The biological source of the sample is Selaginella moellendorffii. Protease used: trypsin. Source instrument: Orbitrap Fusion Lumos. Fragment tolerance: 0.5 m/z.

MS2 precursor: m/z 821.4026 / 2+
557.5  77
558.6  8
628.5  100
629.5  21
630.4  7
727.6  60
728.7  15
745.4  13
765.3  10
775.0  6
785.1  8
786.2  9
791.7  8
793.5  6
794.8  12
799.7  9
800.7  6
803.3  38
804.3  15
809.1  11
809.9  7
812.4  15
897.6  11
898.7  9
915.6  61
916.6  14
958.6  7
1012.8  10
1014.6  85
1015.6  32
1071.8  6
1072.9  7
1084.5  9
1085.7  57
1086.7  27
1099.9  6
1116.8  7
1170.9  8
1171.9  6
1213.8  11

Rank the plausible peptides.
{"(ac)-ADAENSDAVVAPALEK": "99%"}

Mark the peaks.
y6 = 628.5 | b10 = 1014.6 | y5 = 557.5 | b9 = 915.6 | y7 = 727.6 | b11 = 1085.7 | b10 13C = 1015.6 | b11 13C = 1086.7 | y6 13C = 629.5 | y7 13C = 728.7 | parent-H2O++ = 812.4 | b9 13C = 916.6 | b7 = 745.4 | y9 or b9-H2O = 897.6 | y12 = 1213.8 | y15++ = 765.3 | y10 = 1012.8 | y5 13C = 558.6 | b6 = 630.4 | y11 = 1099.9

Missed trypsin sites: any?
Zero.

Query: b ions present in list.
b6, b7, b9, b10 and b11.

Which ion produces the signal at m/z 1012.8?
m/z 1012.8 is labelled y10, which refers to the last 10 residues (DAVVAPALEK), charge 1+.